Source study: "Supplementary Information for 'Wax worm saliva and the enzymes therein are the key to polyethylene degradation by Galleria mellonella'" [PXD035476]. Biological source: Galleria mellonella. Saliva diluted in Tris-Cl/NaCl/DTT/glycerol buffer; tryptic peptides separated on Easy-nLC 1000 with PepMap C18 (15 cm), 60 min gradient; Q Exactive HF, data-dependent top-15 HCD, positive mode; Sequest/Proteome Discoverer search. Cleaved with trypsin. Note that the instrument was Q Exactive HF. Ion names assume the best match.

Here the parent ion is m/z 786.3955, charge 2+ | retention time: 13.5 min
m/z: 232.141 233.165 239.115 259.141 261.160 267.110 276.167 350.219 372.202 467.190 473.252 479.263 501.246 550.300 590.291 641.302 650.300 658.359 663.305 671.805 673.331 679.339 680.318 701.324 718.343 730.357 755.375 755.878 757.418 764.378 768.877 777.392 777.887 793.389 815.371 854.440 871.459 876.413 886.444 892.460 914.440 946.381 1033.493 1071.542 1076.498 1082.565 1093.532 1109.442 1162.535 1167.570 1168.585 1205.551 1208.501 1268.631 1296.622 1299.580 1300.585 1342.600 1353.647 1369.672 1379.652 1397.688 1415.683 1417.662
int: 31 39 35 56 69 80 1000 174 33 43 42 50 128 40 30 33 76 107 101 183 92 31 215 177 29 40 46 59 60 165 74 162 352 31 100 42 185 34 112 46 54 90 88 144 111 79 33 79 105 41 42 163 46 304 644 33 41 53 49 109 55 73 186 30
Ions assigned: y_2 at 276.167; y_6 at 658.359; y_7 at 757.418; y_8 at 871.459; y_10 at 1093.532; y_12 2+ at 680.318; b_3 at 350.219; b_4 at 479.263; b_5 at 550.300; b_6 at 701.324; b_7 at 815.371; b_8 at 914.440; b_11 at 1167.570; b_12 at 1296.622; b_13 at 1397.688; y_2-NH3 at 259.141; y_8-NH3 at 854.440; y_10-NH3 at 1076.498; y_11-NH3 at 1205.551; y_12-NH3 at 1342.600; y_12-NH3 2+ at 671.805; b_13-H2O at 1379.652; a_6 at 673.331; a_8 at 886.444; a_12 at 1268.631; a_13 at 1369.672; precursor-H2O 2+ at 777.392; precursor-NH3 2+ at 777.887; internal-HE-CO at 239.115; internal-HE at 267.110
Suggested sequence: LVHEAENVPVGETR, carrying a sodium ion in place of a proton (+21.982 Da) at an undetermined site - 0.90